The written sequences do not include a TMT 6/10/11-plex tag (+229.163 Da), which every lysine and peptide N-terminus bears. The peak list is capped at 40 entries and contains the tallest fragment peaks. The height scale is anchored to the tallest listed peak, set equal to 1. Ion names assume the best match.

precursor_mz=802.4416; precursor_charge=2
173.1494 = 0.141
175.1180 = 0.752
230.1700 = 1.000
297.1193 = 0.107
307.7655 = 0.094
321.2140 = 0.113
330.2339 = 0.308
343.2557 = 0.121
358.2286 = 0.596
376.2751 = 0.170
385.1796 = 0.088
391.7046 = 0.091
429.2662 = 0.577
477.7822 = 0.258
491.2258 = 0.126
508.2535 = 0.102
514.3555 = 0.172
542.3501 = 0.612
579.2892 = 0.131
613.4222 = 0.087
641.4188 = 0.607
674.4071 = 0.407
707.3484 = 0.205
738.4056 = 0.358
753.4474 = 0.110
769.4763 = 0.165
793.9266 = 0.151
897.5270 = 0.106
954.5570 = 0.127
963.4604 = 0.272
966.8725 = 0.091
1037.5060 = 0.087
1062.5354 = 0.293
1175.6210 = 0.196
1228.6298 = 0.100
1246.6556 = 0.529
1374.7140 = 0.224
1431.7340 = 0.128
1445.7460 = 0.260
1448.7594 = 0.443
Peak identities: 175.1180 is y1+ | 230.1700 is intact tag | 330.2339 is a1+ | 358.2286 is b1+ | 429.2662 is b2+ | 491.2258 is y4-NH3+ | 508.2535 is y4+ | 514.3555 is a3+ | 542.3501 is b3+ | 579.2892 is y5+ | 613.4222 is a4+ | 641.4188 is b4+ | 707.3484 is y7+ | 769.4763 is b5+ | 793.9266 is parent-NH3++ | 954.5570 is b7+ | 963.4604 is y9+ | 1062.5354 is y10+ | 1175.6210 is y11+ | 1246.6556 is y12+
Plausible peptides: {"QALVQQGAAFADR": "99%"}
Modifications: only the fixed ones
Calculated mass: 1602.8681 Da
Share of listed intensity explained: 67%
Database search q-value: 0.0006
Source protein: Cytochrome P450 family 1 subfamily B member 1 (CYP1B1, A0A8C0TQT8)
Location: 105-117
Species: Canis lupus
Measured neutral mass: 1602.869 Da
Residues the ladder does not order: F10-D12

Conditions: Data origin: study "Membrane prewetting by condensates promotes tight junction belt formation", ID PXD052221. Taxonomy: Canis lupus familiaris. Protease: trypsin. For these measurements the instrument was Orbitrap Fusion Lumos.